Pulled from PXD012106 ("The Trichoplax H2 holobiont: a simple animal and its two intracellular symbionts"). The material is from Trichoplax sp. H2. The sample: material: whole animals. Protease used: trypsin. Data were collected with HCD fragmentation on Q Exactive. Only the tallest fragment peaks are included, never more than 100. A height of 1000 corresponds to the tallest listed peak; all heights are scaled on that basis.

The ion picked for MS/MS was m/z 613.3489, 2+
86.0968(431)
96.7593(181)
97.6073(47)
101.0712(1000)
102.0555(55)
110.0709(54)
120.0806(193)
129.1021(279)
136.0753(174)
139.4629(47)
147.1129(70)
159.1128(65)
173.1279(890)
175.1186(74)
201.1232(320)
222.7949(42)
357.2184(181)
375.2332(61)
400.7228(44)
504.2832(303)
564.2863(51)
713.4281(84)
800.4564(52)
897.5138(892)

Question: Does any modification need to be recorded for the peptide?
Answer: No, none to report.

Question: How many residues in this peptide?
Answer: Peptide length = 11 residues.

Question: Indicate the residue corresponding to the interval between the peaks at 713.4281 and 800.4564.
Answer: Observed 87.0283, residue mass 87.0320, matched to serine (S).

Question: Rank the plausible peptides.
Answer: SLQPSPQLLSR (0.99)

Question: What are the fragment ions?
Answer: imm L/I = 86.10 | imm Q = 101.07 | a2 = 173.13 | y1 = 175.12 | b2 = 201.12 | y6 2+ = 357.22 | y3 = 375.23 | y9-H2O 2+ = 504.28 | y6 = 713.43 | y7 = 800.46 | y8 = 897.51

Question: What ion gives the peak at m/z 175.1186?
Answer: The peak at m/z 175.1186 is assigned to y1, which represents the last residue (R), charge 1+.

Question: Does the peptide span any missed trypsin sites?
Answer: It has none.